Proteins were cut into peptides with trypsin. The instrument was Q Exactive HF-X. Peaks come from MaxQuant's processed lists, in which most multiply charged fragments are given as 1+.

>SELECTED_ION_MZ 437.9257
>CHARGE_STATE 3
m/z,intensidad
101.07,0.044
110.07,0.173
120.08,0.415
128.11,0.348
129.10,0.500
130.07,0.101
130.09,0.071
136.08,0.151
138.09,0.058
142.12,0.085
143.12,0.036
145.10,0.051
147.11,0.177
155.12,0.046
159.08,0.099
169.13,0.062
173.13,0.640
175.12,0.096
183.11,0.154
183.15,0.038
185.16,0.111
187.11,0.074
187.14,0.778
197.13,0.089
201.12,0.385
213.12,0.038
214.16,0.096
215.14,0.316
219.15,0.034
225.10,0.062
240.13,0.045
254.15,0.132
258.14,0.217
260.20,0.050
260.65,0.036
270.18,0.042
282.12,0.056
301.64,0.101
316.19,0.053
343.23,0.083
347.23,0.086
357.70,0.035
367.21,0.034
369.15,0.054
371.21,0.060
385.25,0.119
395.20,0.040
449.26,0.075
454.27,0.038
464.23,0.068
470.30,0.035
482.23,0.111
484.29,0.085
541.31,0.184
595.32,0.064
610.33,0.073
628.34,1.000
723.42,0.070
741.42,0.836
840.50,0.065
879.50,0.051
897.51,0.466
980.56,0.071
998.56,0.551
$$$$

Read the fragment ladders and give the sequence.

The precursor ion at m/z 437.9257 carries charge 3+, so its neutral mass is 1310.755 Da.

We read the y series from the C-terminus, starting from water plus a proton (19.018):
y1 147.11: +128.09 = K
y2 260.20: +113.09 = L/I
y3 347.23: +87.03 = S
y4 484.29: +137.06 = H
y5 541.31: +57.02 = G
y6 628.34: +87.03 = S
y7 741.42: +113.08 = L/I
y8 840.50: +99.08 = V
y9 897.51: +57.01 = G
y10 998.56: +101.05 = T
Whole peptide (MH+) minus the last y ion: 313.20 = an unresolved gap

So far the sequence reads {313.20}TGVLSGHSLK, with masses in place of the unread parts. Read L as L or I.

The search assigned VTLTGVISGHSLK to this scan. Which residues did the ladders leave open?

- VTL: calculated 313.200, observed 313.20
Its calculated mass is 1310.756 Da, and the precursor gives 1310.755.

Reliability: high, 99%
Explained peaks: y1 = 147.11, y2 = 260.20, y3 = 347.23, y4 = 484.29, y5 = 541.31, y6 = 628.34, y7 = 741.42, y7²⁺ = 371.21, y8 = 840.50, y9 = 897.51, y9²⁺ = 449.26, y10 = 998.56, b2 = 201.12, y1-H2O = 129.10, y1-NH3 = 130.09, y6-H2O = 610.33, y7-H2O = 723.42, y9-H2O = 879.50, b2-H2O = 183.11, b5-H2O = 454.27, a2 = 173.13, TG internal = 159.08, TL-CO internal = 187.14, TL-H2O internal = 197.13, TL internal = 215.14, HS internal = 225.10, TGV-H2O internal = 240.13, TGV internal = 258.14, GVI internal = 270.18, SGH internal = 282.12, TLT internal = 316.19, SGHS internal = 369.15, ISGH internal = 395.20, imm(H) = 110.07